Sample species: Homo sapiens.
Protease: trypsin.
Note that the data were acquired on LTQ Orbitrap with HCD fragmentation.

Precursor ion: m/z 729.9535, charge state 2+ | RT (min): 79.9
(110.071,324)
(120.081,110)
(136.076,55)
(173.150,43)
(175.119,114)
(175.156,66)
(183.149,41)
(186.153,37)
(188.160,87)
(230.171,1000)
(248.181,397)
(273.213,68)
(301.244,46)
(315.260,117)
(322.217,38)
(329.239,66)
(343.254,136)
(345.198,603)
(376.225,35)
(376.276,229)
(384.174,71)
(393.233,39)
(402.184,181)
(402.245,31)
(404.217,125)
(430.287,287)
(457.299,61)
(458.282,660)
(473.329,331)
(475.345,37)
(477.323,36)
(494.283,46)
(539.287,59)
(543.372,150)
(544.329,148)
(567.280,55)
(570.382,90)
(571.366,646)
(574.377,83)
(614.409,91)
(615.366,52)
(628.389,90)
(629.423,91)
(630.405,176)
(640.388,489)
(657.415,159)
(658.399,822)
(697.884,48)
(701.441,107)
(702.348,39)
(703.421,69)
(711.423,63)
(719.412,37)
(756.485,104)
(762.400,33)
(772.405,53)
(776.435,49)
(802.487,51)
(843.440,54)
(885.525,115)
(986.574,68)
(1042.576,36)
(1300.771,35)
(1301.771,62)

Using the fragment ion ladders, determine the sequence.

With m/z 729.9535 and charge 2+, the precursor has a neutral mass of 1457.892 Da.

y-ion series, C-terminus onward, starting at 19.018 (water plus a proton):
y1 376.276: +357.258 = K(+229.16)
y2 473.329: +97.053 = P
y3 574.377: +101.048 = T
y4 703.421: +129.044 = E
y5 802.487: +99.066 = V
Taking the last y ion from MH+ leaves 656.41 = a gap (residues unknown)

In the b series, reading runs from the N-terminus and begins at a proton (1.007):
b1 343.254: +342.247 = L/I with the terminal +229.16
b2 430.287: +87.033 = S
b3 544.329: +114.042 = N
b4 657.415: +113.086 = L/I
b5 756.485: +99.070 = V
b6 885.525: +129.040 = E
b7 986.574: +101.049 = T
From the final b ion to the full peptide (MH+, water subtracted): 454.32 = possibly K(+229.16) + P

The peptide comes out as (tmt)-LSNLVETPK(tmt), calculated mass 1457.886 Da. The mass differences alone cannot distinguish L from I.

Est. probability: 99%
Explained peaks: 376.276 y1 | 473.329 y2 | 574.377 y3 | 703.421 y4 | 802.487 y5 | 343.254 b1 | 430.287 b2 | 544.329 b3 | 657.415 b4 | 756.485 b5 | 885.525 b6 | 986.574 b7 | 393.233 y5-NH3²⁺ | 640.388 b4-NH3 | 315.260 a1 | 629.423 a4 | 230.171 cleaved tag